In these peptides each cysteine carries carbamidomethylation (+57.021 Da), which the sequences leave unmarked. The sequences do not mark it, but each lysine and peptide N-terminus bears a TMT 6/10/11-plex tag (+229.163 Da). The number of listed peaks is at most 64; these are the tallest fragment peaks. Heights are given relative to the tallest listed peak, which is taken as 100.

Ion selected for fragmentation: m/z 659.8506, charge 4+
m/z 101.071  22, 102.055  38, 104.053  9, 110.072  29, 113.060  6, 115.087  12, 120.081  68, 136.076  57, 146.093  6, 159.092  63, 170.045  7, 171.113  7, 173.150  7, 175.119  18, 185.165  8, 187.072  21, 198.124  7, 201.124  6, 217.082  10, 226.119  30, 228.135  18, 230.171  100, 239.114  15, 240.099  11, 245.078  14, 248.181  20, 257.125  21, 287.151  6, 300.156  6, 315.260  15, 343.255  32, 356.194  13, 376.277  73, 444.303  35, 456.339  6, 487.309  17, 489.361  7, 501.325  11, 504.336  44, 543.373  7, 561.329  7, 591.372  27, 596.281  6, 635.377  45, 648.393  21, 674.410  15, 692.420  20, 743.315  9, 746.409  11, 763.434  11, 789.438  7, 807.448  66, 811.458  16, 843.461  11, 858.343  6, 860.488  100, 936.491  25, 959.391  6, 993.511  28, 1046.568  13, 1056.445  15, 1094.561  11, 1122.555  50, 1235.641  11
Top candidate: ITFTDEGELVQQWPQMQK - 99%
Formula: C113[13C]8H188N26[15N]2O35S
Theoretical neutral mass: 2635.3722 Da
Mass error: +0.4 ppm
Matched intensity: 77%
Bond coverage: 15 of 17
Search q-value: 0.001
Organism: Homo sapiens
Peak identities:
m/z 101.071  22 <Imm-Q>, 102.055  38 <Imm-E>, 104.053  9 <Imm-M>, 110.072  29 <unknown>, 113.060  6 <unknown>, 115.087  12 <unknown>, 120.081  68 <Imm-F>, 136.076  57 <unknown>, 146.093  6 <unknown>, 159.092  63 <Imm-W>, 170.045  7 <unknown>, 171.113  7 <unknown>, 173.150  7 <unknown>, 175.119  18 <unknown>, 185.165  8 <unknown>, 187.072  21 <internal-EG>, 198.124  7 <internal-PQ-CO>, 201.124  6 <unknown>, 217.082  10 <internal-TD>, 226.119  30 <internal-PQ>, 228.135  18 <internal-VQ>, 230.171  100 <tag ion>, 239.114  15 <unknown>, 240.099  11 <unknown>, 245.078  14 <internal-DE>, 248.181  20 <unknown>, 257.125  21 <internal-QQ>, 287.151  6 <unknown>, 300.156  6 <internal-GEL>, 315.260  15 <a1>, 343.255  32 <b1>, 356.194  13 <internal-VQQ>, 376.277  73 <y1>, 444.303  35 <b2>, 456.339  6 <unknown>, 487.309  17 <y2-NH3>, 489.361  7 <unknown>, 501.325  11 <unknown>, 504.336  44 <y2>, 543.373  7 <unknown>, 561.329  7 <unknown>, 591.372  27 <b3>, 596.281  6 <unknown>, 635.377  45 <y3>, 648.393  21 <unknown>, 674.410  15 <b4-H2O>, 692.420  20 <b4>, 743.315  9 <unknown>, 746.409  11 <y4-NH3>, 763.434  11 <y4>, 789.438  7 <b5-H2O>, 807.448  66 <b5>, 811.458  16 <unknown>, 843.461  11 <y5-NH3>, 858.343  6 <unknown>, 860.488  100 <y5>, 936.491  25 <b6>, 959.391  6 <unknown>, 993.511  28 <b7>, 1046.568  13 <y6>, 1056.445  15 <unknown>, 1094.561  11 <a8>, 1122.555  50 <b8>, 1235.641  11 <b9>

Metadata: The sample was taken from Homo sapiens. The protease used was trypsin. Mass spectrometer: Q Exactive HF-X. Note that fragments of known charge are reported as if singly charged.